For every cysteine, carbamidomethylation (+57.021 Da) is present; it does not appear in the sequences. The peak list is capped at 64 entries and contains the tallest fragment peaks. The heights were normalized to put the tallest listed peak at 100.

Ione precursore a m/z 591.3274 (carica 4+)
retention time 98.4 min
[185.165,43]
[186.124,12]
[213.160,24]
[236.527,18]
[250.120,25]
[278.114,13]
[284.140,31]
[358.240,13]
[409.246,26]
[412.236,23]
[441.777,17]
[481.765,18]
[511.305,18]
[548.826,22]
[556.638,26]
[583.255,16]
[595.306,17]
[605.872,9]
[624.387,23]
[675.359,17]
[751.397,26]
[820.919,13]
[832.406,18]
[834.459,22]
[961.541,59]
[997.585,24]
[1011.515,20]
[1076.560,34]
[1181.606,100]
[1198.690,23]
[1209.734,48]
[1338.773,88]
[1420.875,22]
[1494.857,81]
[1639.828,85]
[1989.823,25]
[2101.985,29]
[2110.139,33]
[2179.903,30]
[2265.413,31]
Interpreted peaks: 185.165 a2, 213.160 b2, 278.114 internal-GGY, 409.246 y3, 412.236 internal-KPW, 511.305 internal-VKPW, 624.387 b5, 751.397 y6, 961.541 y8, 1011.515 y18²⁺, 1076.560 y9, 1639.828 y15
Interpretation: LVKPWVGGYTGKDPLDNIYVK [90%]
PTMs: none; Monoisotopic mass: 2361.2733 Da; Error: +3.1 ppm; Explained intensity: 32%; Bond coverage: 8 of 20; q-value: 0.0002; Precursor neutral mass: 2361.280 Da; Stretches of unproven order: L1-V2, P4-W5, G7-K12, P14-L15, D16-I18, Y19-K21

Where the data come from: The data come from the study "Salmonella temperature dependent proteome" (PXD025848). Sample origin: Salmonella enterica subsp. enterica serovar Typhimurium str. 14028S. Recorded for this sample: strain: 14028s (NCTC 12023); genotype: wild type; material: whole cell lysate; treatment: growth temperature 20 °C; medium: LB medium. Digestion of the proteins employed trypsin. Tandem mass spectra were obtained on Q Exactive.